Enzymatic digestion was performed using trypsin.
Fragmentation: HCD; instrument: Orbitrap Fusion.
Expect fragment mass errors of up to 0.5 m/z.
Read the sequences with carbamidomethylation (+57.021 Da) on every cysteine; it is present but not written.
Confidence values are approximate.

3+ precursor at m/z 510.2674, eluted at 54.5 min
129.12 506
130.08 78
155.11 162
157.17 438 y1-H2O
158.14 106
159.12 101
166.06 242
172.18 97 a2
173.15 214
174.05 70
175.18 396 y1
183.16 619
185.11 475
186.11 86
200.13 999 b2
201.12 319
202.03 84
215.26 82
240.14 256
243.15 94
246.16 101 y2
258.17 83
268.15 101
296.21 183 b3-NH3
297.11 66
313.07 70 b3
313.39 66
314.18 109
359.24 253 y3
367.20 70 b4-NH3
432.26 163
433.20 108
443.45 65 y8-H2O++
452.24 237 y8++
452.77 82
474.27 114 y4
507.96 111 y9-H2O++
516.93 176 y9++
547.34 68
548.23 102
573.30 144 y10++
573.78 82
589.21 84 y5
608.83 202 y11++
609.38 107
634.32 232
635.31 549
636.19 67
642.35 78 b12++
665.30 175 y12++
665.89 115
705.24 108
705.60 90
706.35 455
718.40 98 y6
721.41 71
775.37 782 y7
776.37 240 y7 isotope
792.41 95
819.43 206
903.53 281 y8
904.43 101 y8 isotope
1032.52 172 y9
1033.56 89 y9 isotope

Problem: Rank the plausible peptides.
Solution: AQLALEKGEDDLAR (99%)

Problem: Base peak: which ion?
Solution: The peak at m/z 200.13 is the ion b2, which here means the first 2 residues (AQ), charge 1+.

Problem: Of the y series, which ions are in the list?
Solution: y1, y2, y3, y4, y5, y6, y7, y8, y9, y10, y11 and y12.

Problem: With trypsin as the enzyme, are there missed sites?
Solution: After K7; 1 in total.

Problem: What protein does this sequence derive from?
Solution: PspA/IM30 family protein (AB1Y20_021106, A0AB34JJG1), residues 115 to 128.